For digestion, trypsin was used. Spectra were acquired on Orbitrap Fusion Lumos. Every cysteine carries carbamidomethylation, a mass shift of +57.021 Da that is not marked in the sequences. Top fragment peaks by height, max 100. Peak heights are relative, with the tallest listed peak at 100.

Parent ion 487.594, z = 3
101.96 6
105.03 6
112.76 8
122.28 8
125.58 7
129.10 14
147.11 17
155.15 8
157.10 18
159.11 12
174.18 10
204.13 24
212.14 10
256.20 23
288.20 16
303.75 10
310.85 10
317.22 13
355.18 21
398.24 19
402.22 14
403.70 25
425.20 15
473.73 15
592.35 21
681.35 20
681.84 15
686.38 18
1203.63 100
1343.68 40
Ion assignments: a2 = 129.10, y1 = 147.11, b2 = 157.10, y2 = 204.13, y4 = 398.24, y6 = 592.35, y13²⁺ = 681.35, y11 = 1203.63, y13-H2O = 1343.68
Putative peptide: VGTPTRPCPPPPGK
Posterior probability: 99%
Lower-ranked matches: nothing close
Mods: only the fixed ones | Molecular formula: C64H105N19O18S | Monoisotopic mass: 1459.7606 Da | Matched intensity: 50% | Cleavages seen: 7 of 13 | Observed mass: 1459.760 Da | Order taken from the database: P4-C8